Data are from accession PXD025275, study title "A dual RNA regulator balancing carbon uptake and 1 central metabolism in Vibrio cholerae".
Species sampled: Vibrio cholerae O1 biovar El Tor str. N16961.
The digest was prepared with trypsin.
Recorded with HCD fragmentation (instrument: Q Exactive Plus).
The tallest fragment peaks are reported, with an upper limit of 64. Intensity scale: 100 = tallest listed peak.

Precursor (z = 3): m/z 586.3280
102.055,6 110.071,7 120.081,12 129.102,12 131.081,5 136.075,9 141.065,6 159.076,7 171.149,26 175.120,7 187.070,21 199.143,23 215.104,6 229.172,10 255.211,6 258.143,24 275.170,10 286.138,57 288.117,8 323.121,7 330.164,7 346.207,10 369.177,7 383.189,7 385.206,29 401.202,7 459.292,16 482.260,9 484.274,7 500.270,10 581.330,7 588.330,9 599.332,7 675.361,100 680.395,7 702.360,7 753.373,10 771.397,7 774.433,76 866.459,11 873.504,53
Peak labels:
675.361  y_6
774.433  y_7
286.138  b_3
873.504  y_8
385.206  b_4
171.149  int VV-CO
258.143  a_3
199.143  int VV
187.070  b_2
459.292  y_4
129.102  y_1-H2O
866.459  b_9-H2O
346.207  y_3
275.170  y_2
753.373  b_8-H2O
588.330  y_5
288.117  int GET
484.274  b_5
159.076  a_2
401.202  int GETI
330.164  int SEL
102.055  imm(E)
215.104  int DV
Peptide: ADVVVGETIVVSELAQK 99%
Chemical formula: C77H133N19O27 | Calculated mass: 1755.9618 Da | Precursor error: +0.2 ppm | Bond coverage: 11 of 16 | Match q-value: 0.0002 | Protein match: Translation initiation factor IF-2 (infB, Q9KU80) | Precursor neutral mass: 1755.962 Da | Stretches of unproven order: A1-D2, G6-I9, Q16-K17